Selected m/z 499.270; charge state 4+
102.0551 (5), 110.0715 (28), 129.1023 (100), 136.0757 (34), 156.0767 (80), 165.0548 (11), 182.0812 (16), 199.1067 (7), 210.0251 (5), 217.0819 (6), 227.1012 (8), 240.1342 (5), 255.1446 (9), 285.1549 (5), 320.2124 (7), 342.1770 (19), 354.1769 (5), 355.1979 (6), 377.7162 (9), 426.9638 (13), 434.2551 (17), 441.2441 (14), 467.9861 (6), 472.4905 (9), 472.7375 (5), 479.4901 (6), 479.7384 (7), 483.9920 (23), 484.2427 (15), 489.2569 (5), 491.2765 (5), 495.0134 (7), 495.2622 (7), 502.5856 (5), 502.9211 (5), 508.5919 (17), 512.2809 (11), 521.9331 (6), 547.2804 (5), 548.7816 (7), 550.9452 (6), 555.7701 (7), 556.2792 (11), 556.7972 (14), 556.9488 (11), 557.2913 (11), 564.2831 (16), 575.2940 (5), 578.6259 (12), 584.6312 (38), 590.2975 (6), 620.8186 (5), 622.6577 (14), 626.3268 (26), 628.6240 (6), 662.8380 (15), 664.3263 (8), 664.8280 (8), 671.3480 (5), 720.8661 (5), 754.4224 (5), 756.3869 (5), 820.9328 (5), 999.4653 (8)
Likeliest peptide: KPEKALSEEDLKNAVSVH
Certainty: 99%
Runners-up: n/a
Modifications: none | Molecular formula: C86H144N24O30 | Cleavages seen: 13 of 17 | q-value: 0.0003 | Taxon: Homo sapiens | Cleavage: one end was not made by the enzyme
Peak labels: 156.08 (y1), 110.07 (imm. H), 626.33 (y6), 342.18 (y3), 434.26 (y8^2), 564.28 (b10^2), 441.24 (y4), 622.66 (y17^3), 512.28 (y5), 255.14 (y2), 377.72 (y7^2), 664.83 (y12^2 13C), 664.33 (y12^2), 555.77 (b10-17^2), 495.01 (precursor-17^4), 495.26 (precursor-17^4 13C), 355.20 (b3), 720.87 (y13^2), 620.82 (b11^2), 285.15 (int NAV), 547.28 (y10-18^2), 754.42 (y7), 102.06 (imm. E), 756.39 (y14^2)

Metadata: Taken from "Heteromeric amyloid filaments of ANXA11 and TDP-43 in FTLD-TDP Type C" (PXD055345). In terms of species, the sample is from Homo sapiens. Digestion was done with chymotrypsin. The instrument in this experiment was Q Exactive Plus; ions were fragmented by HCD.